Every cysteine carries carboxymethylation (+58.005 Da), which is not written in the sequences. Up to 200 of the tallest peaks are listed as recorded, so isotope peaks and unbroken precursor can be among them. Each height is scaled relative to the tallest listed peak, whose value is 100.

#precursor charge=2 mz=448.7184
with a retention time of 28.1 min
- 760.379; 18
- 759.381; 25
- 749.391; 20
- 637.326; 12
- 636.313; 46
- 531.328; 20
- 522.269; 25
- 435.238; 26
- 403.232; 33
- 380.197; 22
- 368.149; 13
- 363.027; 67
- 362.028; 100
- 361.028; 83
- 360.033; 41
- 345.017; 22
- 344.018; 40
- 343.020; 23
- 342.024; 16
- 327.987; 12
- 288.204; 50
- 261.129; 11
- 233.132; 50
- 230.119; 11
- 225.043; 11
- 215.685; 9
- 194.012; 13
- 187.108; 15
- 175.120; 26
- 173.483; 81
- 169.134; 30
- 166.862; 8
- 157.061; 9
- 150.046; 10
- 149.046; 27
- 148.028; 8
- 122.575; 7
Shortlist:
* M(+15.99)LNSPYR (prob. 99%)
PTMs: oxidation on M1; Molecular formula: C38H61N11O12S; Theoretical neutral mass: 895.4222 Da; Error: +0.1 ppm; Explained intensity: 20%; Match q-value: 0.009; Protein match: MUR3 (MEDL_36283, A0A8S3SX75); Position in protein: 213-219; Organism: Mytilus edulis; Observed mass: 895.422 Da; Residues the ladder does not order: P5-Y6
Peak assignments: 175.120 [y(1)+], 435.238 [y(3)+], 522.269 [y(4)+], 636.313 [y(5)+], 749.391 [y(6)+], 261.129 [b(2)+], 233.132 [a(2)+]

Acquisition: The sample derives from Mytilus edulis. The protease used was trypsin. Instrument | Orbitrap Fusion.